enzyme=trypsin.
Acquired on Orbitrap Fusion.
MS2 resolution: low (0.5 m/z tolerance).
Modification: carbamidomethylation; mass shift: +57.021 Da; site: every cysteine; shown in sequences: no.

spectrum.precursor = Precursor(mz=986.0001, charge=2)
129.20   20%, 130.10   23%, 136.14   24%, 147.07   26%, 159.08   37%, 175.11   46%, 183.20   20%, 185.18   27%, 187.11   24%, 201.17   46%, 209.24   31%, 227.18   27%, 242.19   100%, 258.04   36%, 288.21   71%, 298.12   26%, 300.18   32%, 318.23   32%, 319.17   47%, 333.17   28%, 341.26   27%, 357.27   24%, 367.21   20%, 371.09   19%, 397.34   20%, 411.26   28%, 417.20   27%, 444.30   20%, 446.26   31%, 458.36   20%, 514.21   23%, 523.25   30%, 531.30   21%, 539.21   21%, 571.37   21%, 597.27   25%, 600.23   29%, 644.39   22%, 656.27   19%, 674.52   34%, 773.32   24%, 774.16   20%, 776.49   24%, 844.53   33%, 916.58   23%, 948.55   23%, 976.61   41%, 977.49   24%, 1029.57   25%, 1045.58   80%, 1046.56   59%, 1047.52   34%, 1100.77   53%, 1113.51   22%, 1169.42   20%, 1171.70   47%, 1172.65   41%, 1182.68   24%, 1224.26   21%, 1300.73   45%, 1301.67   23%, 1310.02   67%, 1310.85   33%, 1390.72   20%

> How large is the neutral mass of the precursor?
Evaluating 2 × (m/z − 1.00728) gives 1969.986 Da.

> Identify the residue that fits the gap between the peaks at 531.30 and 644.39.
A difference of 113.09 is observed; it matches leucine or isoleucine (L/I), residue mass 113.08.

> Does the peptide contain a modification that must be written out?
None.

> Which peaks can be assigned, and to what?
y1 +R (175.11) | y2 +I (288.21) | y4 +QD (531.30) | y5 +L (644.39) | y7 +AE (844.53) | y9 +NA (1029.57) | y10 +A (1100.77) | y11 +A (1171.70) | y12 +E (1300.73) | b2 +LQ (242.19) | b3 +V (341.26) | b4-NH3 (411.26) | imm. W (159.08) | y11 isotope (1172.65) | y12 isotope (1301.67)

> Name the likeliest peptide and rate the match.
LQVSGWEAANAAELQDIR (high)